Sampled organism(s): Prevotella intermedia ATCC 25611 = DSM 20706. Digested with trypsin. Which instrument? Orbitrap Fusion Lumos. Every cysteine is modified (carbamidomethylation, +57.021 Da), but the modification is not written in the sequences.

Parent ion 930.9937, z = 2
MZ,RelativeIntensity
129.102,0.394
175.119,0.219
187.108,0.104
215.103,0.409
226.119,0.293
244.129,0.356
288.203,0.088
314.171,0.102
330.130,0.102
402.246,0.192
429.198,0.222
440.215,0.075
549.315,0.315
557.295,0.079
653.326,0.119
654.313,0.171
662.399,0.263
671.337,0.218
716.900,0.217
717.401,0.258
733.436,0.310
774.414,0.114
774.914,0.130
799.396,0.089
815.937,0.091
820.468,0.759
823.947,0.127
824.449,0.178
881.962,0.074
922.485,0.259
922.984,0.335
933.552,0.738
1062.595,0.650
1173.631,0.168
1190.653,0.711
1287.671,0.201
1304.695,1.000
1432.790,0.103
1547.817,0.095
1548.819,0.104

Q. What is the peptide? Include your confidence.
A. VDVDKNQELSALFNIR [secure]

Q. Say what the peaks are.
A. 175.119 y1; 187.108 a2; 215.103 b2; 244.129 int. DK; 288.203 y2; 314.171 b3; 330.130 int. DVD; 402.246 y3; 429.198 b4; 549.315 y4; 557.295 b5; 653.326 b6-H2O; 654.313 b6-NH3; 662.399 y5; 671.337 b6; 716.900 y12++; 717.401 y12++ isotope; 733.436 y6; 774.414 y13++; 774.914 y13++ isotope; 799.396 b7; 820.468 y7; 823.947 y14++; 824.449 y14++ isotope; 922.485 precursor-NH3++; 922.984 precursor-NH3++ isotope; 933.552 y8; 1062.595 y9; 1173.631 y10-NH3; 1190.653 y10; 1287.671 y11-NH3; 1304.695 y11; 1432.790 y12; 1547.817 y13; 1548.819 y13 isotope